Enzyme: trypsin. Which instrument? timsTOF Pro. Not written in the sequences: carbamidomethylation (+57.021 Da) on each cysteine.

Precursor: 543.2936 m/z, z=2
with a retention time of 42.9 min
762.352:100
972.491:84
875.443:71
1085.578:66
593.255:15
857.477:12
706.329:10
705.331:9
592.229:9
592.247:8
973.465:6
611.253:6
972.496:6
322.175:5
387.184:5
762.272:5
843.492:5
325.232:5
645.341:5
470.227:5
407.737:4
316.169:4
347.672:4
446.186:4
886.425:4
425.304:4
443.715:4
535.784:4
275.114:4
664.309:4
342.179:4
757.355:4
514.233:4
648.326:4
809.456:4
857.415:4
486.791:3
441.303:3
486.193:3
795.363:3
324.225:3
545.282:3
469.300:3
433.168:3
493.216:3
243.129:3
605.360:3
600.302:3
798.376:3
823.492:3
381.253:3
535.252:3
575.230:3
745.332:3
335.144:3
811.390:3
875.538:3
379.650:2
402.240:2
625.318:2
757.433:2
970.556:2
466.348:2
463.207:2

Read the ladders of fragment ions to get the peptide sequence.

With m/z 543.2936 and charge 2+, the precursor has a neutral mass of 1084.573 Da.

For the y series, read from the C-terminus and start from water plus a proton (19.018):
y2 335.144: +316.126 = maybe C(+57.02) + R; order not shown
y3 463.207: +128.063 = Q
y4 592.247: +129.040 = E
y5 705.331: +113.084 = L/I
y6 762.352: +57.021 = G
y7 875.443: +113.091 = L/I
y8 972.491: +97.048 = P
Interval from the last y ion to the full peptide (MH+): 113.09 = L/I

The b ions, taken from the N-terminus, build up from a proton (1.007):
b? 324.225: +323.218 = an unresolved gap
b? 381.253: +57.028 = G

From these steps alone: LPLGLEQ[316.126 Da]. Leu and Ile weigh the same, so both are written L.

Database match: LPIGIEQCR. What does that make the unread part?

316.126 Da is C(cam)R, whose residues add up to 316.132.
Total: 1084.570 Da calculated, 1084.573 Da from the precursor.

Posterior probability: 99%
Peak assignments: b3 = 324.225 | y2 = 335.144 | b4 = 381.253 | y3-NH3 = 446.186 | y3 = 463.207 | y4-NH3 = 575.230 | y4 = 592.247 | b6-H2O = 605.360 | y5 = 705.331 | y6-NH3 = 745.332 | y6 = 762.352 | y7-H2O = 857.415 | y7 = 875.443 | y8 = 972.491 | prec = 1085.578